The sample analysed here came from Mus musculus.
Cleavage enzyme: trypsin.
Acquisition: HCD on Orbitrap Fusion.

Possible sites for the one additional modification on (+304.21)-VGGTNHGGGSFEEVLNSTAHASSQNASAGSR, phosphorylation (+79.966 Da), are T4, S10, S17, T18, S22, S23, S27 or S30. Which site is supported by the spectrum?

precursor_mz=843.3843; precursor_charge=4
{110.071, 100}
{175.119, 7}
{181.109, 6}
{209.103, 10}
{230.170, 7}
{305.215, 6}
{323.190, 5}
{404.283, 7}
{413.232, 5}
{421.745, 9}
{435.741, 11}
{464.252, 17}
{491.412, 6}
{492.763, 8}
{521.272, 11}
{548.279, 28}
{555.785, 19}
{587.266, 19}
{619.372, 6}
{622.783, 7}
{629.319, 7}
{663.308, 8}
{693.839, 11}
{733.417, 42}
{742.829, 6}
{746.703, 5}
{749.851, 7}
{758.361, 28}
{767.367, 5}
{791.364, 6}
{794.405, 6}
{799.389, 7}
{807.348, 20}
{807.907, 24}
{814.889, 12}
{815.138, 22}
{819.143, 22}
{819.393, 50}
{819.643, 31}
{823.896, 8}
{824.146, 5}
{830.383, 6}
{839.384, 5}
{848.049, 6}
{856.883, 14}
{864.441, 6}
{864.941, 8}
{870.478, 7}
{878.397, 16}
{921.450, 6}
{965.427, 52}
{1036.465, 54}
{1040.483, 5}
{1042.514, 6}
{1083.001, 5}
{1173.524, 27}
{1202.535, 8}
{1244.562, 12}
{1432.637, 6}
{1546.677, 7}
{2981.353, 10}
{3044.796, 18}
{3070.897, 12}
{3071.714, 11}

site: S10 | peptide: (+304.21)-VGGTNHGGGS(+79.97)FEEVLNSTAHASSQNASAGSR. The ions b6(2+) at 435.741, b7(2+) at 464.252 and b5 at 733.417 fit S10 and not T4. b12(2+) at 742.829, b13(2+) at 807.348 and b14(2+) at 856.883: consistent with S10, not with S17. The ions b12(2+) at 742.829, b13(2+) at 807.348 and b14(2+) at 856.883 fit S10 and not T18.

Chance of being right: 0.90
Annotated peaks:
  175.12 y1
  548.28 y6
  404.28 b1
  619.37 b4
  733.42 b5
  870.48 b6
  435.74 b6(2+)
  464.25 b7(2+)
  492.76 b8(2+)
  521.27 b9(2+)
  742.83 b12(2+)
  807.35 b13(2+)
  856.88 b14(2+)
  2981.35 b27
  555.79 b10-H3PO4(2+)
  629.32 b11-H3PO4(2+)
  693.84 b12-H3PO4(2+)
  758.36 b13-H3PO4(2+)
  864.44 b15-H3PO4(2+)
  1546.68 b29-NH3(2+)
  181.11 AH-CO internal
  209.10 AH internal
  110.07 imm(H)
  305.22 whole tag
  864.94 b15-H3PO4(2+)+i